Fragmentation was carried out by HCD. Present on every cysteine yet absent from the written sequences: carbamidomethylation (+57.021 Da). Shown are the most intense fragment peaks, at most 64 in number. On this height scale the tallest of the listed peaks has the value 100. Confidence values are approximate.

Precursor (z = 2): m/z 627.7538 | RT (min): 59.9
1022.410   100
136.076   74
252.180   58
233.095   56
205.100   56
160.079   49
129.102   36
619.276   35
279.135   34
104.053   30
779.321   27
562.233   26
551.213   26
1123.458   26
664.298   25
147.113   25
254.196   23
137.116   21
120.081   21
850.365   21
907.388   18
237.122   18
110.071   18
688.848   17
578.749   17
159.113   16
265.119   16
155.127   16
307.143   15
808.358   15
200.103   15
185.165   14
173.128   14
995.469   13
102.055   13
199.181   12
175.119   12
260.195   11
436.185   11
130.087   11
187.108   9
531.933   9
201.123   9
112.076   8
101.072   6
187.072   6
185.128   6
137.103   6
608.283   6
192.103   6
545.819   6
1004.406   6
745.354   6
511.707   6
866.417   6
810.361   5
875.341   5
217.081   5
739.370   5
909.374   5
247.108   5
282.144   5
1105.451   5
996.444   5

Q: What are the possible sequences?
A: MTN(deam)GADIDECK - 0.99

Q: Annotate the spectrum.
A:
m/z 147.11: y1+
m/z 307.14: y2+
m/z 436.19: y3+
m/z 551.21: y4+
m/z 664.30: y5+
m/z 779.32: y6+
m/z 850.37: y7+
m/z 907.39: y8+
m/z 1022.41: y9+
m/z 511.71: y9++
m/z 1123.46: y10+
m/z 562.23: y10++
m/z 233.10: b2+
m/z 129.10: y1-H2O+
m/z 130.09: y1-NH3+
m/z 1004.41: y9-H2O+
m/z 1105.45: y10-H2O+
m/z 205.10: a2+
m/z 187.07: int(AD)
m/z 217.08: int(TN(deam))
m/z 102.06: imm. E
m/z 104.05: imm. M

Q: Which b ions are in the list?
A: b2.

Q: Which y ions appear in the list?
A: y1, y2, y3, y4, y5, y6, y7, y8, y9 and y10.